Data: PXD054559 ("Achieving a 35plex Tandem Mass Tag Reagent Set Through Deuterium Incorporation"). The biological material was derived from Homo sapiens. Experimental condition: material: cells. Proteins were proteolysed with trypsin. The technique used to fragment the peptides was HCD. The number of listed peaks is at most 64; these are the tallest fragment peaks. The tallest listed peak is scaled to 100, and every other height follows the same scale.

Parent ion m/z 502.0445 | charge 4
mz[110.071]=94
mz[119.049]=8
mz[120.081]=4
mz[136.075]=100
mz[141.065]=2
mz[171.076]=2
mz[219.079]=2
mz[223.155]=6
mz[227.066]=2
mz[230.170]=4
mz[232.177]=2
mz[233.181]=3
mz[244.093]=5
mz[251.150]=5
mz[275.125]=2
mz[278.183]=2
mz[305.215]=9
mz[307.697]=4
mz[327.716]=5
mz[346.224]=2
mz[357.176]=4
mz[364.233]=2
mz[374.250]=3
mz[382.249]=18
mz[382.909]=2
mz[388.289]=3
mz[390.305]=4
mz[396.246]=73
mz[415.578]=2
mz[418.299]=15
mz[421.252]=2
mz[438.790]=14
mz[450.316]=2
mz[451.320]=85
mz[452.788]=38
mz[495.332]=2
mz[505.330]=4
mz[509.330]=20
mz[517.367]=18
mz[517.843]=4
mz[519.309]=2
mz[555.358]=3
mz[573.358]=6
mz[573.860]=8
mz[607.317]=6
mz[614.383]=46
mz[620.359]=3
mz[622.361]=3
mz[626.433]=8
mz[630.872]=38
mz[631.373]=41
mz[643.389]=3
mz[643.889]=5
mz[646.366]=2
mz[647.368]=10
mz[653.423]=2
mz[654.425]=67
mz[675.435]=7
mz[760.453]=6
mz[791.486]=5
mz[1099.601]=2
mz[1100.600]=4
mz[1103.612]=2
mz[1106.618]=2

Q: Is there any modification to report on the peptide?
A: Yes, list a TMTpro tag on the N-terminus and a TMTpro tag on K11.

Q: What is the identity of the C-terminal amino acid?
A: The residue is lysine (K).

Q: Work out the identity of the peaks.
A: 451.320 = y1, 614.383 = y2, 307.697 = y2^2+, 418.299 = b1, 517.367 = b2, 654.425 = b3, 327.716 = b3^2+, 791.486 = b4, 396.246 = b4^2+, 452.788 = b5^2+, 509.330 = b6^2+, 573.358 = b7^2+, 630.872 = b8^2+, 622.361 = b8-NH3^2+, 390.305 = a1, 626.433 = a3, 223.155 = int HI-CO, 244.093 = int QD, 251.150 = int HI, 275.125 = int HH, 357.176 = int LQD, 364.233 = int HIL, 110.071 = imm H, 136.075 = imm Y, 305.215 = whole tag, 573.860 = b7^2+ M+1, 631.373 = b8^2+ M+1

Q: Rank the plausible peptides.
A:
1) (tmtpro)-LVHHILQDMYK(tmtpro)	confident

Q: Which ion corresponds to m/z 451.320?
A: The signal at m/z 451.320 is annotated y1: the last residue (K), charge 1+.

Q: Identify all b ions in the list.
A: b1, b2, b3, b4, b5, b6, b7 and b8.

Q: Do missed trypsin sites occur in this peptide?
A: No missed sites.